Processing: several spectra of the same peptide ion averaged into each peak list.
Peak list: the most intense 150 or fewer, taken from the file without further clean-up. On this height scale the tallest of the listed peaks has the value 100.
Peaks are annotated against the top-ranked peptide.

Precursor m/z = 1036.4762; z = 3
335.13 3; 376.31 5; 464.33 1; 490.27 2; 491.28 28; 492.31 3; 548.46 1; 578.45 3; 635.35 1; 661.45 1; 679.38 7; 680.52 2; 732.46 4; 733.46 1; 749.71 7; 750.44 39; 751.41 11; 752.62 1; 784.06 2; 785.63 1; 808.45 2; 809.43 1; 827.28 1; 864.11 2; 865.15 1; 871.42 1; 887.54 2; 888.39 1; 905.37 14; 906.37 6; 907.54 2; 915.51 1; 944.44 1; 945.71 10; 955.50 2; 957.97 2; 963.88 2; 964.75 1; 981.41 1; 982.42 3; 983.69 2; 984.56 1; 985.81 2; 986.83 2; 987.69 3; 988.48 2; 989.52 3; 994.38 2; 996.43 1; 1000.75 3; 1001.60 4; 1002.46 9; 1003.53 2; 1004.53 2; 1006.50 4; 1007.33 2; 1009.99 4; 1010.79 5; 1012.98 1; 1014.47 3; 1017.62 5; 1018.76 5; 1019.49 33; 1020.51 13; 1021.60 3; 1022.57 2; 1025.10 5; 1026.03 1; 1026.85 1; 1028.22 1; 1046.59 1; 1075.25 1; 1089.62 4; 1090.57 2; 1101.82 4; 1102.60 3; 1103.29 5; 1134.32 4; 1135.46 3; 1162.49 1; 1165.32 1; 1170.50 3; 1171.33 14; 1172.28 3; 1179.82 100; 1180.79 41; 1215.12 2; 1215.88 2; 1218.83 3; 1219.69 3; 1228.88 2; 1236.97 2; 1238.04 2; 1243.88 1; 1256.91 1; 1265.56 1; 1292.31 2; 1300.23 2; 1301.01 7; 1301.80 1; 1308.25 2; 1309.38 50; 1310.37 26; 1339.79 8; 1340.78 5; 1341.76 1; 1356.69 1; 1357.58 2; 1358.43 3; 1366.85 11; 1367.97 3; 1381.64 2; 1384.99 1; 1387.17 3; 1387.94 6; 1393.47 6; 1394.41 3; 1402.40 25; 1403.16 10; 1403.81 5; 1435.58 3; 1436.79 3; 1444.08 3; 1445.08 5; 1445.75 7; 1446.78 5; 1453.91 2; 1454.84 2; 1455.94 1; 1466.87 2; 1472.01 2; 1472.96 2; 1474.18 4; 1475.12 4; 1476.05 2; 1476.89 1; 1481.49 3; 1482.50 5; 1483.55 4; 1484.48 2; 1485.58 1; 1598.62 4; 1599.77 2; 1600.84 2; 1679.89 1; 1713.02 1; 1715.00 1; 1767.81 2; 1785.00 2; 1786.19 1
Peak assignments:
335.13 → y2 +C[Carbamidomethyl]R
679.38 → y5 +TNE
808.45 → y6 +E
905.37 → y7 +P
1019.49 → y8 +N
864.11 → y11 2+ +C[Carbamidomethyl]K[iTRAQ8plex]D
945.71 → y12 2+ +Y
1009.99 → y13 2+ +E
1179.82 → y16 2+ +PLE
1309.38 → y19 2+ +GSD
1366.85 → y20 2+ +D
376.31 → b1 +[iTRAQ8plex]-A
491.28 → b2 +D
750.44 → b5 +GSD
1089.62 → b8 +PLE
1381.64 → b10 +EY
987.69 → b12 2+ +C[Carbamidomethyl]K[iTRAQ8plex]
1215.12 → b16 2+
1387.17 → b19 2+ +TNE
1002.46 → y8-NH3
1171.33 → y16-NH3 2+
732.46 → b5-H2O
492.31 → b2 isotope
680.52 → y5 isotope
733.46 → b5-H2O isotope
751.41 → b5 isotope
809.43 → y6 isotope
906.37 → y7 isotope
1003.53 → y8-NH3 isotope
1020.51 → y8 isotope
1090.57 → b8 isotope
Hits:
  [iTRAQ8plex]-ADGSDPLEEYC[Carbamidomethyl]K[iTRAQ8plex]DNPETNEC[Carbamidomethyl]R	almost certain
Mods: an iTRAQ 8-plex tag on the N-terminus, carbamidomethylation on C11, an iTRAQ 8-plex tag on K12 and carbamidomethylation on C20 | Formula: C113[13C]14H199N35[15N]2O49S2 | Protein match: Calvin cycle protein CP12-2, chloroplastic (CP12-2, Q9LZP9) | Position in protein: 107-127 | Species: Arabidopsis thaliana

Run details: Species: Arabidopsis thaliana. Fragmentation used: CID. MS2 resolution: low (0.5 m/z tolerance).